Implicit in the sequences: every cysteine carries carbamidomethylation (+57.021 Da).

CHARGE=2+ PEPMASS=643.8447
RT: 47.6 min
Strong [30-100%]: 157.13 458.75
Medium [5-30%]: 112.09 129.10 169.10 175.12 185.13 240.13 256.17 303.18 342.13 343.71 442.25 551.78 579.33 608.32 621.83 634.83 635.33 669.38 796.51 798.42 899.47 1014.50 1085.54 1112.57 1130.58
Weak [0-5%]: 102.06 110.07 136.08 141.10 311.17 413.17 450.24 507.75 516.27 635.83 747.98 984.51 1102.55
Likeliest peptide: ALADTENLRQR
Probability correct: 99%
Modifications: none; Formula: C52H91N19O19; Matched intensity: 81%; Precursor neutral mass: 1285.675 Da
Assigned peaks:
imm E: 102.06
imm R-NH3: 112.09
a2: 157.13
y1: 175.12
b2: 185.13
b3: 256.17
y2: 303.18
y5²⁺: 343.71
y3-NH3: 442.25
y7-NH3²⁺: 450.24
y7²⁺: 458.75
y8-NH3²⁺: 507.75
y8²⁺: 516.27
y9²⁺: 551.78
y10²⁺: 608.32
prec-H2O²⁺: 634.83
prec-NH3²⁺: 635.33
y5-NH3: 669.38
y6-NH3: 798.42
y7-NH3: 899.47
b9: 984.51
y8-NH3: 1014.50
y9-NH3: 1085.54
y9: 1102.55
b10: 1112.57

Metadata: Species in the dataset: Homo sapiens and Mus musculus. Protein cleavage by trypsin. Acquired on Q Exactive.